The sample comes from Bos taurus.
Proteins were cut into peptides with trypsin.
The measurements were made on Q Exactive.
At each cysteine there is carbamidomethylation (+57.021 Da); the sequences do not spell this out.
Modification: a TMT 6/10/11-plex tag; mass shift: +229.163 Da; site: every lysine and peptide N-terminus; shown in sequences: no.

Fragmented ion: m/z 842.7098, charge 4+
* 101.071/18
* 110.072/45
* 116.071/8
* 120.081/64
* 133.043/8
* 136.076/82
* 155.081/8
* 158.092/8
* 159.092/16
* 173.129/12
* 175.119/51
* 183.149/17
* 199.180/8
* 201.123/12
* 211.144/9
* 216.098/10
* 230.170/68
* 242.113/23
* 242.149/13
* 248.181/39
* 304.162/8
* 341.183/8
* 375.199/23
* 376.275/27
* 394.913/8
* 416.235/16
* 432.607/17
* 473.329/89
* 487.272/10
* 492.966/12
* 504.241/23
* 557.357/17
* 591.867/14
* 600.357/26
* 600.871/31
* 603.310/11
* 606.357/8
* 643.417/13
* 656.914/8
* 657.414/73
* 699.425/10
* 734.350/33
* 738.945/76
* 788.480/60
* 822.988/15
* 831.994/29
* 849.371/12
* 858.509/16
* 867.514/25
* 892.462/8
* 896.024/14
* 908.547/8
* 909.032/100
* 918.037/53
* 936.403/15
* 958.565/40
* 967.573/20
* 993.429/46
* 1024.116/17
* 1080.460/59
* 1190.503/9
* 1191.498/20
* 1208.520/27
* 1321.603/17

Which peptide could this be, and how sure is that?
ADALVGKSIYVSATVILQSGSDMVEAER
Confidence: 99%

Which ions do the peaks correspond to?
immonium Q = 101.071, immonium Y = 136.076, y1-NH3 = 158.092, int. SI-CO = 173.129, y1 = 175.119, int. SI = 201.123, int. QS = 216.098, intact tag = 230.170, int. LQ = 242.149, y2 = 304.162, y3 = 375.199, b2 = 416.235, b3 = 487.272, y4 = 504.241, b7++ = 557.357, b8-H2O++ = 591.867, b4 = 600.357, b8++ = 600.871, y5 = 603.310, b9++ = 657.414, b5 = 699.425, y6 = 734.350, b10++ = 738.945, b11++ = 788.480, b12-H2O++ = 822.988, b12++ = 831.994, y7 = 849.371, b13-H2O++ = 858.509, b13++ = 867.514, b14-H2O++ = 909.032, b14++ = 918.037, y8 = 936.403, b15-H2O++ = 958.565, b15++ = 967.573, y9 = 993.429, b16++ = 1024.116, y10 = 1080.460, y11-H2O = 1190.503, y11-NH3 = 1191.498, y11 = 1208.520, y12 = 1321.603

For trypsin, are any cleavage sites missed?
Total missed: 1 (after K7).